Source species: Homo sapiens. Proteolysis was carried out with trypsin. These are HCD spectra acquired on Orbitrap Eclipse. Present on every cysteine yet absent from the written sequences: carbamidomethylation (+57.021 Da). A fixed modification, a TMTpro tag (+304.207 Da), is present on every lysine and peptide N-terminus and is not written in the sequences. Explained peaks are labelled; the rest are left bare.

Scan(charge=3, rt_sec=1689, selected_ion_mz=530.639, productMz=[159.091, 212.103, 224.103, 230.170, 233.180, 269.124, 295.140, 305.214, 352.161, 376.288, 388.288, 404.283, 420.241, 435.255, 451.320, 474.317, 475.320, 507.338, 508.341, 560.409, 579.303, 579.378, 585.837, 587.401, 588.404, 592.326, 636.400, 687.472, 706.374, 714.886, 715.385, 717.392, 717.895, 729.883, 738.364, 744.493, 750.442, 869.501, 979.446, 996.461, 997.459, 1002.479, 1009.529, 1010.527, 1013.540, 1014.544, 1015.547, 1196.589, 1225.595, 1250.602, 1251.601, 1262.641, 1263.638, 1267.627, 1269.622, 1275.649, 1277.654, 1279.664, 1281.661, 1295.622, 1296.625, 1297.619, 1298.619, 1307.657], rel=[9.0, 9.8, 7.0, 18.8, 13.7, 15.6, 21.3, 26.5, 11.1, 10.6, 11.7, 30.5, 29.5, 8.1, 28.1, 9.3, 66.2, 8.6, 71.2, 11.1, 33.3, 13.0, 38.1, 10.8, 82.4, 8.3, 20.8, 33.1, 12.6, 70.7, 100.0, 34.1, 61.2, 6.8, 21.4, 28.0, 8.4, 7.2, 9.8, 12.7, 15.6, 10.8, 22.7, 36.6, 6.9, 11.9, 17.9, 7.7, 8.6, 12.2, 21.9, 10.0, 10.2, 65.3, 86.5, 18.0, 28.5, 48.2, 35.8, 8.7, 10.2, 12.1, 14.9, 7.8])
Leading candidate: not identified
Neutral mass: 1588.895 Da